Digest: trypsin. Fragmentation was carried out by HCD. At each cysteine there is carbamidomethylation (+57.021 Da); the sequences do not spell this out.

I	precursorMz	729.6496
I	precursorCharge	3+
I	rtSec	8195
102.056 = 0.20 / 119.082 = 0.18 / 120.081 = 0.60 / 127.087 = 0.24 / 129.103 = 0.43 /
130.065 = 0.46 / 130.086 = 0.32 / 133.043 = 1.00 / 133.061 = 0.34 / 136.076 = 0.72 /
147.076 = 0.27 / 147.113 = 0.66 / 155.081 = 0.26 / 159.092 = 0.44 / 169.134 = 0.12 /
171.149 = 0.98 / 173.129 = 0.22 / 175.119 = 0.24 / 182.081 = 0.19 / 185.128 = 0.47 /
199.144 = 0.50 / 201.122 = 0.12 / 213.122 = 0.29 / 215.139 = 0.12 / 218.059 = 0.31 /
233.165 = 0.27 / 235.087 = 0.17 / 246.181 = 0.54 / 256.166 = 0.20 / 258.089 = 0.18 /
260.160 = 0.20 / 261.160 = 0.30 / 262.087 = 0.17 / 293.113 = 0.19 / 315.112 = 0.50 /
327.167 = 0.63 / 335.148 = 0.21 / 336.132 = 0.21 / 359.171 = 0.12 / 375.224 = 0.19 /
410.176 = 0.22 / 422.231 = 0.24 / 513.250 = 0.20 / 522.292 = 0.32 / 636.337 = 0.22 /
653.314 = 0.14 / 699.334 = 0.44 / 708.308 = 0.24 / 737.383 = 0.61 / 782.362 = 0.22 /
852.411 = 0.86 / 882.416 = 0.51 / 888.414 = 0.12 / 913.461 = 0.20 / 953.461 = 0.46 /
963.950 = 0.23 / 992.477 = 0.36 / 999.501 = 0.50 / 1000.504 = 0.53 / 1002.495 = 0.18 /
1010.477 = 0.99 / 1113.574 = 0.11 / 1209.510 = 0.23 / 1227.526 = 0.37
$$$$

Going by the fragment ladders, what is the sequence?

Charge 3+ and m/z 729.6496 put the neutral mass of the precursor at 2185.927 Da.

We read the y series from the C-terminus, starting from water plus a proton (19.018):
y1 147.113: +128.095 = K
y2 246.181: +99.068 = V
y3 375.224: +129.043 = E
y4 522.292: +147.068 = F
y5 636.337: +114.045 = N
y6 737.383: +101.046 = T
y7 852.411: +115.028 = D
y8 953.461: +101.050 = T
y9 1010.477: +57.016 = G
y11 1227.526: +217.049 = a mass that would fit C(+57.02) + G
Delta (MH+ - last y): 959.41 = an open gap

b series | from N-terminus | start H+ (1.007):
b2 199.144: +198.137 = possibly V + V
b3 256.166: +57.022 = G
b5 513.250: +257.084 = a mass that would fit C(+57.02) + P, or E + Q
b6 699.334: +186.084 = W

b 699.334 plus y 1227.526 differs from the neutral mass plus two protons by 261.08 = a mass that would fit C(+57.02) + T, or M(+15.99) + N

The steps fix [gap 198.137]G[gap 257.084]W[gap 261.08][gap 217.049]GTDTNFEVK, where a mass stands for residues that they leave open.

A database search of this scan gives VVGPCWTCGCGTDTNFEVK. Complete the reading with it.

The gap of 198.137 is VV, calculated 198.137.
The gap of 257.084 is PC[Carbamidomethyl], calculated 257.083.
The gap of 261.08 is TC[Carbamidomethyl], calculated 261.078.
The gap of 217.049 is GC[Carbamidomethyl], calculated 217.052.
Calculated mass 2185.923 Da; observed 2185.927 Da.

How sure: secure
Assigned peaks: 133.043 -> immonium C(cam), 1010.477 -> y9+, 171.149 -> a2+, 852.411 -> y7+, 147.113 -> y1+, 737.383 -> y6+, 120.081 -> immonium F, 246.181 -> y2+, 199.144 -> b2+, 315.112 -> int(GPC), 953.461 -> y8+, 159.092 -> immonium W, 699.334 -> b6+, 129.103 -> y1-H2O+, 1227.526 -> y11+, 992.477 -> y9-H2O+, 130.086 -> y1-NH3+, 522.292 -> y4+, 218.059 -> int(CG), 155.081 -> int(GP), 127.087 -> int(GP-CO), 636.337 -> y5+, 782.362 -> b7-H2O+, 513.250 -> b5+, 102.056 -> immonium E, 256.166 -> b3+, 375.224 -> y3+, 258.089 -> int(PC), 262.087 -> int(TC)